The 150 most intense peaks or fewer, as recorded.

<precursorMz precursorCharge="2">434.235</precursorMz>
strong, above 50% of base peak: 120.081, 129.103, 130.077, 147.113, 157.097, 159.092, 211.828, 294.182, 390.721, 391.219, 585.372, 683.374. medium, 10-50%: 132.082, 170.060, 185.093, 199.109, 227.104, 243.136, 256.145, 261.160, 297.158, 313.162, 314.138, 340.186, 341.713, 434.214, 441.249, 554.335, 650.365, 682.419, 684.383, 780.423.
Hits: {"SPELFFK": "confident, 99%"}
PTMs: none
Formula: C43H62N8O11
Matched intensity: 60%
Order not fixed by the main ion series: none
Fragment annotation: 120.081 Imm-F, 129.103 y1-18, 147.113 y1, 157.097 a2, 185.093 b2, 199.109 internal-PE-28, 227.104 internal-PE, 243.136 internal-EL, 261.160 internal-LF, 294.182 y2, 314.138 b3, 340.186 internal-PEL, 390.721 y6(2+), 391.219 y6(2+)+i, 441.249 y3, 554.335 y4, 683.374 y5, 684.383 y5+i, 780.423 y6

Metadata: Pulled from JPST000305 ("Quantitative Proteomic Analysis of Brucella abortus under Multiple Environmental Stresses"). The biological source of the sample is Brucella abortus. Experimental condition: strain: 104-M; material: cells. Protease for the digest: trypsin. Data were collected on Q Exactive.